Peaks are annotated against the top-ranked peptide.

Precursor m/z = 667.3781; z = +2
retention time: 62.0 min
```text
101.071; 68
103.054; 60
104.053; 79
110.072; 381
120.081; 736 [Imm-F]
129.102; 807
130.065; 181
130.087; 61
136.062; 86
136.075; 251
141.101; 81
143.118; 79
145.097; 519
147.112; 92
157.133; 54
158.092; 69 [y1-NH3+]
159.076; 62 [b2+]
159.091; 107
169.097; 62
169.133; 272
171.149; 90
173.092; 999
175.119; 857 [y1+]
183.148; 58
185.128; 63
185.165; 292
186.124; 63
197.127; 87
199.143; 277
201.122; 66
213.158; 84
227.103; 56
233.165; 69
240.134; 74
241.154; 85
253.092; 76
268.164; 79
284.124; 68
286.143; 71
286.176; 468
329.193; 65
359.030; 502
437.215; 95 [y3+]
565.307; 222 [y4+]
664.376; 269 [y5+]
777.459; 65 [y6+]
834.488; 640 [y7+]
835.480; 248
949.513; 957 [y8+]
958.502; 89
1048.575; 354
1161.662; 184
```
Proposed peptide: SALIDGLVKFDR (prob. 99%)
Molecular formula: C60H100N16O18; Precursor mass error: +1.1 ppm; Matched intensity: 34%; Bond coverage: 8 of 11

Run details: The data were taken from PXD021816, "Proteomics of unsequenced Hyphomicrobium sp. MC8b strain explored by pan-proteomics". This sample is of Hyphomicrobium sp. MC8b origin. Cleavage enzyme: trypsin. The peptides were measured on Q Exactive HF.